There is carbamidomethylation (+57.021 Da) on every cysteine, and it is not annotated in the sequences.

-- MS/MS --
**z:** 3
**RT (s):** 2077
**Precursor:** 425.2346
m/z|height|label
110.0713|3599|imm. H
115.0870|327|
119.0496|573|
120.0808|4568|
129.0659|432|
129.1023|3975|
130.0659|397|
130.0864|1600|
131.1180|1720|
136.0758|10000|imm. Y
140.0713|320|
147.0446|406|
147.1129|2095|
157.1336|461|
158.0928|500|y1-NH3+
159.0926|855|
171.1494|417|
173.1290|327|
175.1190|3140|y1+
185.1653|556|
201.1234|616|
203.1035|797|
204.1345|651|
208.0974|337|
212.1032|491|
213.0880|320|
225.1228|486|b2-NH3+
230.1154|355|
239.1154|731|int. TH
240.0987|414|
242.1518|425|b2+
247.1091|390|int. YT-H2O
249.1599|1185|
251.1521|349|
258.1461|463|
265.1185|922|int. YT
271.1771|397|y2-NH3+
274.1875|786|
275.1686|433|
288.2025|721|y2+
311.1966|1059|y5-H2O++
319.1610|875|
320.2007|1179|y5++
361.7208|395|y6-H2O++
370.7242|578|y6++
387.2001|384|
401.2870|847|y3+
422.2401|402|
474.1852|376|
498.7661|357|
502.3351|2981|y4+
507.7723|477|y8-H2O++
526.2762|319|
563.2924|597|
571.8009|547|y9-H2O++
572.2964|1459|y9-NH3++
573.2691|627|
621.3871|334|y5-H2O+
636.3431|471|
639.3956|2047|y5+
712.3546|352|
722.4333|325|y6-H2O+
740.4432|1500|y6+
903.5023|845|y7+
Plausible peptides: {"LQEYTHTILR": "99%"}
Modified residues: none
Chemical formula: C57H92N16O17
Theoretical neutral mass: 1272.6826 Da
Precursor error: -0.5 ppm
Matched intensity: 54%
Bond coverage: 8 of 9
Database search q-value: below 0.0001
Protein's organism: Oryctolagus cuniculus
Stretches of unproven order: L1-Q2

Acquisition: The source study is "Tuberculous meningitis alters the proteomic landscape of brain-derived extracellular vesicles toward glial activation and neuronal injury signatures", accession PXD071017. The sample derives from Oryctolagus cuniculus. The sample: material: brain-derived extracellular vesicles. The proteins underwent trypsin digestion. MS/MS acquired on Orbitrap Exploris 240.